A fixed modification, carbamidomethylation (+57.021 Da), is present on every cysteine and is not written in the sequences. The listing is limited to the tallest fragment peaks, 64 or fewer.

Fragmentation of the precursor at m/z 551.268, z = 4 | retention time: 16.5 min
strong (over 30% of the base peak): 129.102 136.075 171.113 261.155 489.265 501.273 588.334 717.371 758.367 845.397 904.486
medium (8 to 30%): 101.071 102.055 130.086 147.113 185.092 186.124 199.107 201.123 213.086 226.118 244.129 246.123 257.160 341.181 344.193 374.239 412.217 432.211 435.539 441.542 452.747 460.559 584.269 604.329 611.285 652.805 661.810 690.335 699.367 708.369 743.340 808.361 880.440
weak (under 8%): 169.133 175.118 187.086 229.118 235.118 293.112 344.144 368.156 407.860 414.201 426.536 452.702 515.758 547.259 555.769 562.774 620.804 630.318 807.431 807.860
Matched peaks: y(1) +K 147.11 | y(2) +N 261.16 | y(3) +L 374.24 | y(4) +D 489.27 | y(5) +V 588.33 | y(6) +E 717.37 | y(7) +Y 880.44 | b(2) +PD 213.09 | b(3) +K 341.18 | b(4) +A 412.22 | b(6) +GD 584.27 | b(10)²⁺ 547.26 | b(11)²⁺ +Q 611.29 | b(11)³⁺ 407.86 | b(12)²⁺ +T 661.81 | b(12)³⁺ 441.54 | b(13)²⁺ +Y 743.34 | b(14)²⁺ +E 807.86 | y(1)-H2O 129.10 | y(1)-NH3 130.09 | y(2)-NH3 244.13 | y(6)-H2O 699.37 | y(7)-NH3²⁺ 432.21 | b(5)-H2O²⁺ 226.12 | b(12)-H2O²⁺ 652.81 | a(2) 185.09 | internal-EV-CO 201.12 | internal-EV 229.12 | internal-PH 235.12 | internal-KAG 257.16 | internal-YE 293.11 | internal-EVD 344.14 | imm. Q 101.07 | imm. E 102.06 | imm. Y 136.08 | b(14)²⁺ 13C 808.36
Possible peptides: {"PDKAGDKPHM[Oxidation]QTYEVDLNK": 0.90}
Modifications: oxidation on M10
Chemical formula: C94H148N26O33S
Calculated monoisotopic mass: 2201.0423 Da
Matched intensity: 56%
Organism: Homo sapiens
Precursor neutral mass: 2201.043 Da
Cleavage: one end was not made by the enzyme

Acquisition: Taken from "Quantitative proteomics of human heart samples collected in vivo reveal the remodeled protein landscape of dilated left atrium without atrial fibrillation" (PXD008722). Sample: Homo sapiens. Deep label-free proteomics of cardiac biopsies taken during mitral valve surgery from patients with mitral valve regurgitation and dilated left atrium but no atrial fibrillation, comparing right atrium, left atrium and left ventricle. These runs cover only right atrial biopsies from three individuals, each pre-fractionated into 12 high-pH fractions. The sample: material: right atrium biopsy; clinical group: mitral valve regurgitation; fraction: 11. The protease used was trypsin. Instrument = Q Exactive; fragmentation = HCD.